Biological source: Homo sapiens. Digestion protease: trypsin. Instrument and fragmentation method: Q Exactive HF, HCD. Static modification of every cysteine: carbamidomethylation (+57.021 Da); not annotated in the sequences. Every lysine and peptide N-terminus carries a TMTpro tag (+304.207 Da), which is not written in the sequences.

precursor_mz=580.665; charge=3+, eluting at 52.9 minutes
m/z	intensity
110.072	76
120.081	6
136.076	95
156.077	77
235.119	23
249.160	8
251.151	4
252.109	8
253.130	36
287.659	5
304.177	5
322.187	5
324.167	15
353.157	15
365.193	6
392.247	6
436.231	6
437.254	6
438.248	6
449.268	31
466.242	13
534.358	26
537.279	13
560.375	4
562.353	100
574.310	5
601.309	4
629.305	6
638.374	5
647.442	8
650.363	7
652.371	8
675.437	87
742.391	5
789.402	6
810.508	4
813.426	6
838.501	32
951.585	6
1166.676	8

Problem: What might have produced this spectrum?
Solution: SGLIYLTNHIAPH (99%)

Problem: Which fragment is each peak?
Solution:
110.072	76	imm. H
120.081	6	?
136.076	95	imm. Y
156.077	77	y1+
235.119	23	y2-H2O+
249.160	8	?
251.151	4	int(HI)
252.109	8	int(NH)
253.130	36	y2+
287.659	5	y5++
304.177	5	?
322.187	5	int(HIA)
324.167	15	y3+
353.157	15	int(TNH)
365.193	6	int(NHI)
392.247	6	b1+
436.231	6	int(NHIA)
437.254	6	y4+
438.248	6	?
449.268	31	b2+
466.242	13	int(LTNH)
534.358	26	a3+
537.279	13	?
560.375	4	?
562.353	100	b3+
574.310	5	y5+
601.309	4	?
629.305	6	?
638.374	5	?
647.442	8	a4+
650.363	7	?
652.371	8	b9++
675.437	87	b4+
742.391	5	?
789.402	6	y7+
810.508	4	a5+
813.426	6	?
838.501	32	b5+
951.585	6	b6+
1166.676	8	b8+

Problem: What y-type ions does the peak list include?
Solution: y1, y2, y3, y4, y5 and y7.